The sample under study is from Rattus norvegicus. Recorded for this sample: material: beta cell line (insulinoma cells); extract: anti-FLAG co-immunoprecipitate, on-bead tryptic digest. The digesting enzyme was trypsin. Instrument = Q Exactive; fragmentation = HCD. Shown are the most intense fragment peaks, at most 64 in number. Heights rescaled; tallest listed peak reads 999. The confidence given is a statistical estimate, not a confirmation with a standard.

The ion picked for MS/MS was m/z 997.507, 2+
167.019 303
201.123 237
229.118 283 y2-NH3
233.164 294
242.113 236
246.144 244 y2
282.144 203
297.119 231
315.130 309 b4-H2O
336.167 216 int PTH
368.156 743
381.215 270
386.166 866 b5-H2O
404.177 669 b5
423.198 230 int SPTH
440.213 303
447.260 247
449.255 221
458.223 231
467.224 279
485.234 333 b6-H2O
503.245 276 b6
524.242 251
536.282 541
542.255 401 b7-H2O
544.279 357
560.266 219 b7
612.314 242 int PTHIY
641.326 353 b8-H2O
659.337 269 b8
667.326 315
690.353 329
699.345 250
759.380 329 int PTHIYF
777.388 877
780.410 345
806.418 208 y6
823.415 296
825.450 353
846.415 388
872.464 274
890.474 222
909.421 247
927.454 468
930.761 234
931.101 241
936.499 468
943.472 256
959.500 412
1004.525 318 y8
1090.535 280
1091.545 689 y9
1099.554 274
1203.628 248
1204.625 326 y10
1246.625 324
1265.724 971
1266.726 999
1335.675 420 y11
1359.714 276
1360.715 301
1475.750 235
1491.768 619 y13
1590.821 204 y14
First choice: SGSTAVGVMISPTHIYFIN [secure, 99%]
Cleavages seen: 9 of 18; From protein: Protein phosphatase 1B (Ppm1b, P35815); Taxon: Rattus norvegicus; Observed mass: 1992.999 Da; Order not shown by the fragments: S1-A5, P12-T13, H14-F17, I18-N19